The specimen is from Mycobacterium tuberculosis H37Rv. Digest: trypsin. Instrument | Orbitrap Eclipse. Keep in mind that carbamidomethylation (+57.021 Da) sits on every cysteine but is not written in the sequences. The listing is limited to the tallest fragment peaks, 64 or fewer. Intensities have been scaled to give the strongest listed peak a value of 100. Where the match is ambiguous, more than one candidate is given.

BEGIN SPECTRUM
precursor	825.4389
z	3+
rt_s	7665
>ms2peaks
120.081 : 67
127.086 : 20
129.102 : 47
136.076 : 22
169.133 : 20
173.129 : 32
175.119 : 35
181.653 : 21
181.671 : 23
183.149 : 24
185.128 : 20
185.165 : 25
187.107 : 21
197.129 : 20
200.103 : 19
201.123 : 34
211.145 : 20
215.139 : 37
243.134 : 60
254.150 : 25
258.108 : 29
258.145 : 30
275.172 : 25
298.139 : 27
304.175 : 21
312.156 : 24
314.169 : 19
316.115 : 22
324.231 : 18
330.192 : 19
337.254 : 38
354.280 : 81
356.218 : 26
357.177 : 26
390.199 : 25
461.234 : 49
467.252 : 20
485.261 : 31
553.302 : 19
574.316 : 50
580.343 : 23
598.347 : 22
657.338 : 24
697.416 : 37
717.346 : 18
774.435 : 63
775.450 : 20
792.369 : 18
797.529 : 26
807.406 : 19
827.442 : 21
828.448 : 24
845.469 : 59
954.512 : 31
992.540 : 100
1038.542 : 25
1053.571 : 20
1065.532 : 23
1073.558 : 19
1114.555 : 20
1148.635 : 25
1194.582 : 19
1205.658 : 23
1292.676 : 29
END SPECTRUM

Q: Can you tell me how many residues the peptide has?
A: 24 residues in total.

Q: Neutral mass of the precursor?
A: 2473.295 Da, found by subtracting 1.00728 from the m/z and multiplying the difference by 3.

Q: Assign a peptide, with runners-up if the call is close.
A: ELLELVAADVESGGVFASILADQK
Conf.: confident, 99%

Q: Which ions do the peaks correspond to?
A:
imm F 120.081
y1-18 129.102
int. SI-28 173.129
int. LA 185.128
int. SI 201.123
a2 215.139
b2 243.134
int. AAD 258.108
y2-17 258.145
y2 275.172
b3 356.218
int. VAAD 357.177
y3 390.199
y4 461.234
b4-18 467.252
b4 485.261
y5 574.316
b5-18 580.343
b5 598.347
b6 697.416
y7 774.435
y8-17 828.448
y8 845.469
b9 954.512
y9 992.540
b10 1053.571
y11 1148.635
y12 1205.658
y13 1292.676